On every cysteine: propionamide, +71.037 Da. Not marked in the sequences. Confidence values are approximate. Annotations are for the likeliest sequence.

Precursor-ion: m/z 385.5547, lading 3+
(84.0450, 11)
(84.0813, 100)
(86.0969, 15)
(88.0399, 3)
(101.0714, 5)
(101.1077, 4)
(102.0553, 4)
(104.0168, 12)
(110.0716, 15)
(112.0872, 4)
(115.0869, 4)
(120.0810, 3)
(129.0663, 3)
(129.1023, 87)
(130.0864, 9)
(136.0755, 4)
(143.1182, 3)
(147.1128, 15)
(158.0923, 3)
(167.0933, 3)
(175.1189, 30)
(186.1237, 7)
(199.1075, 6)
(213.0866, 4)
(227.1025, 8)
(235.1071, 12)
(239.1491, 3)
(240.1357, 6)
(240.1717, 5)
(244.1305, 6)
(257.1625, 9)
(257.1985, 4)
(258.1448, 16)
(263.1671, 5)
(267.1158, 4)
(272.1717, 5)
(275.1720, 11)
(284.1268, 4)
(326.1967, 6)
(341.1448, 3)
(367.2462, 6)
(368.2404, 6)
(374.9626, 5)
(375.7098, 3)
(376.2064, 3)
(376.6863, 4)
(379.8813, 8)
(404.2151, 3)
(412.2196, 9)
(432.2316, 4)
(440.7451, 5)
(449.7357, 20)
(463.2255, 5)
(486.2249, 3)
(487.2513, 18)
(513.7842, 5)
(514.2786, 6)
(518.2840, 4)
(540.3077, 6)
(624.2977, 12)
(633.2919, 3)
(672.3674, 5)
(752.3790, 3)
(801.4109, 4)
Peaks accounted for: {"147.1128": "y(1) +K", "275.1720": "y(2) +Q", "487.2513": "y(4) +PD", "244.1305": "y(4)^2+", "672.3674": "y(6) +GK", "801.4109": "y(7) +E", "449.7357": "y(8)^2+ +P", "513.7842": "y(9)^2+ +K", "257.1985": "b(2) +KK", "129.1023": "b(2)^2+", "440.7451": "b(8)^2+", "130.0864": "y(1)-NH3", "257.1625": "y(2)-H2O", "258.1448": "y(2)-NH3", "240.1717": "b(2)-NH3", "326.1967": "b(6)-NH3^2+", "432.2316": "b(8)-NH3^2+", "101.1077": "a(1)", "379.8813": "precursor-NH3^3+", "284.1268": "int PEG", "341.1448": "int PDQ", "412.2196": "int KPEG", "624.2977": "int PEGKPD", "84.0450": "E-H2O immonium", "84.0813": "K-NH3 immonium", "88.0399": "D immonium", "101.0714": "Q immonium", "102.0553": "E immonium"}
Proposed sequence: KKPEGKPDQK
Conf.: 99%
Mods: none; Elemental formula: C50H87N15O16; Precursor mass error: -2.8 ppm; Bond coverage: 7 of 9; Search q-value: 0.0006; Measured neutral mass: 1153.642 Da; Peptide ends: one end was not made by the enzyme; Residues whose order the peaks leave open: G5-K6, P7-D8

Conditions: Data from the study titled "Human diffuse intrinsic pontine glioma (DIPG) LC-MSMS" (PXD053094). The origin of the sample is Homo sapiens. Recorded for this sample: material: anti-Flag immunoprecipitate from whole-cell lysate; extract: Flag affinity pull-down, SDS-PAGE gel bands. Protein digestion was performed with trypsin. Recorded with HCD fragmentation (instrument: Q Exactive HF).